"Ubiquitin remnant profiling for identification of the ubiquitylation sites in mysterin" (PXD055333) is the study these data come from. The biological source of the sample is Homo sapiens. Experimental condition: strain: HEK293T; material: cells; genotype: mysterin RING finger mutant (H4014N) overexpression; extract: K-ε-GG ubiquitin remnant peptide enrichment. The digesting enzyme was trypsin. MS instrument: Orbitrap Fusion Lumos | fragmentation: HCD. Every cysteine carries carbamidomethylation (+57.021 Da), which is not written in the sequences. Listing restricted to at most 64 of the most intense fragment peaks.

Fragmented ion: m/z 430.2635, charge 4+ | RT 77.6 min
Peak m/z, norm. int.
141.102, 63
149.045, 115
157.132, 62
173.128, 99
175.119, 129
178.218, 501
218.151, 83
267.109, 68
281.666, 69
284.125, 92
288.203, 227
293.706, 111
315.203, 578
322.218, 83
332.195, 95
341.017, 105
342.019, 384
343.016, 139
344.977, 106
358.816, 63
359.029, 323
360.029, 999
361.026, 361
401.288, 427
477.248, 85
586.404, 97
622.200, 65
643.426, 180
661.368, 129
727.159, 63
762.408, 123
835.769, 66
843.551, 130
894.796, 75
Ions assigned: {"175.12": "y1 +R", "288.20": "y2 +L", "401.29": "y3 +L", "643.43": "y4 +K(+114.04)", "322.22": "y4²⁺", "762.41": "b7", "477.25": "int PLHE", "661.37": "int PLHEIA"}
Putative peptide: TPLHEIALSIK(+114.04)LLR
Posterior probability: 90%
Modified residues: a diglycine remnant of ubiquitin on K11
Molecular formula: C78H136N22O21
Theoretical neutral mass: 1717.0250 Da
Intensity explained: 22%
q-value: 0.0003
Protein's organism: Homo sapiens
Neutral mass: 1717.025 Da
Residues whose order the peaks leave open: T1-A7, L8-I10